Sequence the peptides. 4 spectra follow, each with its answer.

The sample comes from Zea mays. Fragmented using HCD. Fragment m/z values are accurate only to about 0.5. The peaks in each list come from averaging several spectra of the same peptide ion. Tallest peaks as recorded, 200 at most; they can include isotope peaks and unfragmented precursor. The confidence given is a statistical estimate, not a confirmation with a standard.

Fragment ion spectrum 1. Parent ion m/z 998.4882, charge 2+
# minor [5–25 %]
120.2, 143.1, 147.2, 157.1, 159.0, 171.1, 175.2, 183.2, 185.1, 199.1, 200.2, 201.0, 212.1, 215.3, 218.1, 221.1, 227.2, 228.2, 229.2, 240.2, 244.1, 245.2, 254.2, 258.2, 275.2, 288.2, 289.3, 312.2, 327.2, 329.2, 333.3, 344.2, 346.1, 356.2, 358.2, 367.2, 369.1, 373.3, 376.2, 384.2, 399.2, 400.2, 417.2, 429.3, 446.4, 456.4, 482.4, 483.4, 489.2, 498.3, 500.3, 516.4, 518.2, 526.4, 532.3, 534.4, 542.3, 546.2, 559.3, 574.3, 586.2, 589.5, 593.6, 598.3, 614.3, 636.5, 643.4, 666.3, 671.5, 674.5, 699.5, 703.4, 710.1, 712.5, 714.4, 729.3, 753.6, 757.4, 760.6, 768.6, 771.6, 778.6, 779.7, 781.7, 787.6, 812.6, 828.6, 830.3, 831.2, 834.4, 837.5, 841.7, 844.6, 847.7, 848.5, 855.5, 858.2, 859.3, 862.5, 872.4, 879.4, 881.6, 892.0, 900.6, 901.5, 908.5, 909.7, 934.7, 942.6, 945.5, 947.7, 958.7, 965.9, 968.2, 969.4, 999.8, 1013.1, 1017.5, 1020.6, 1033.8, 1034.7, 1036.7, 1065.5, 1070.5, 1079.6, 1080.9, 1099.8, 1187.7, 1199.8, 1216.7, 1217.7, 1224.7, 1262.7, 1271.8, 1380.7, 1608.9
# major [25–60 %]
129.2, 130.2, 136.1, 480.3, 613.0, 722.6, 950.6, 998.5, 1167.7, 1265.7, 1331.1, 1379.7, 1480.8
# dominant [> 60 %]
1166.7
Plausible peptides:
* AVGC[Carbamidomethyl]GATNVSELDELSFVK (near certain, 99%)
Intensity explained: 24%
Peaks accounted for:
120.2,imm F
129.2,y1-H2O
143.1,a2
147.2,y1
171.1,b2
200.2,a3
229.2,y2-NH3
417.2,a5
480.3,y4
498.3,b6-H2O
516.4,b6
593.6,y5
703.4,a8
714.4,b8-NH3
722.6,y6
837.5,y7
950.6,y8
1079.6,y9
1166.7,y10
1167.7,y10 13C
1265.7,y11
1379.7,y12
1380.7,y12 13C
1480.8,y13
1608.9,y15

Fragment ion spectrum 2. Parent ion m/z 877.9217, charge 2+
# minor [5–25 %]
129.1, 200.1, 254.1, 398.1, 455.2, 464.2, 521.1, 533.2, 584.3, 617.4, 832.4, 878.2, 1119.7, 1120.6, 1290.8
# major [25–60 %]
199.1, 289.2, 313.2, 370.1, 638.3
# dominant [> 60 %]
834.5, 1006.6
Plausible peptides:
* APS[Phospho]ENGITAPVVSYAAK (very likely, 90%)
Intensity explained: 55%
Peaks accounted for:
129.1,y1-H2O
289.2,y3
638.3,y6
832.4,b8-H2O
834.5,y8
1006.6,y10
1119.7,y11
1120.6,y11 13C
1290.8,y13

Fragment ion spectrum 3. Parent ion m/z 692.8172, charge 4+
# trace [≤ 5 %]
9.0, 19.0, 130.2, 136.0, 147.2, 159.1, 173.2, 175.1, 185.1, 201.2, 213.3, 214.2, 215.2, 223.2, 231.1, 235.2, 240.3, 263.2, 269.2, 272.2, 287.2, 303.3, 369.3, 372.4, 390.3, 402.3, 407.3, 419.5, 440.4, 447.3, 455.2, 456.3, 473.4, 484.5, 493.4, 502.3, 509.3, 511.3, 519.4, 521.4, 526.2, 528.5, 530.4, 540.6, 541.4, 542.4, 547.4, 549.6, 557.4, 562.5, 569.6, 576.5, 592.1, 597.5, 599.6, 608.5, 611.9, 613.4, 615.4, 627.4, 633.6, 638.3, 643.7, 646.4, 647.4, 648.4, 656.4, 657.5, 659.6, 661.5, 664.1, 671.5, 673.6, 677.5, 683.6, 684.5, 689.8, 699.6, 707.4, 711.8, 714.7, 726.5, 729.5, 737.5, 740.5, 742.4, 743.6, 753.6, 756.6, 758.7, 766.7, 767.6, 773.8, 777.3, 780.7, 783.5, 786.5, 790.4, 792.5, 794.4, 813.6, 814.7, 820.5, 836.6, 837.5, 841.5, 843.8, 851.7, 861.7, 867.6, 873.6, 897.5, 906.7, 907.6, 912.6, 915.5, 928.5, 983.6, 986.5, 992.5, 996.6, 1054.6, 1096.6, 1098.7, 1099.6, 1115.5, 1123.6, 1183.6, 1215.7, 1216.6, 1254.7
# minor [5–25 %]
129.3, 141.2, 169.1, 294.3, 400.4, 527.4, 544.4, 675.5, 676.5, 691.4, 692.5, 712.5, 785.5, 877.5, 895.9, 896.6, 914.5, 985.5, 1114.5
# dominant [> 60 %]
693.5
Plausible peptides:
* APAAEAFGGHLEAAEMTEAEEEHSGVK (near certain, 99%)
Intensity explained: 18%
Peaks accounted for:
141.2,a2
147.2,y1
169.1,b2
240.3,b3
303.3,y3
390.3,y4
440.4,b5
511.3,b6
527.4,y5
528.5,y5 13C
576.5,b12^2
611.9,b13^2
647.4,b14^2
656.4,y6
773.8,y14^2
785.5,y7
786.5,y7 13C
914.5,y8
915.5,y8 13C
985.5,y9
986.5,y9 13C
992.5,b20^2
1114.5,y10
1115.5,y10 13C
1215.7,y11
1216.6,y11 13C

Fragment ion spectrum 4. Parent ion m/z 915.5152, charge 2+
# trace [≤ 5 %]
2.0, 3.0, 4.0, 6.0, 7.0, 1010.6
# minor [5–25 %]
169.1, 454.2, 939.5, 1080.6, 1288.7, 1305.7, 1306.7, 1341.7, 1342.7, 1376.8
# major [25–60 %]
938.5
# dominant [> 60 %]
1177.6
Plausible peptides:
* APATLAQPAAPVAPAASVAR (very likely, 90%)
Intensity explained: 86%
Peaks accounted for:
169.1,b2
454.2,b5
938.5,y10
939.5,y10 13C
1080.6,y12
1177.6,y13
1288.7,y14-NH3
1305.7,y14
1306.7,y14 13C
1376.8,y15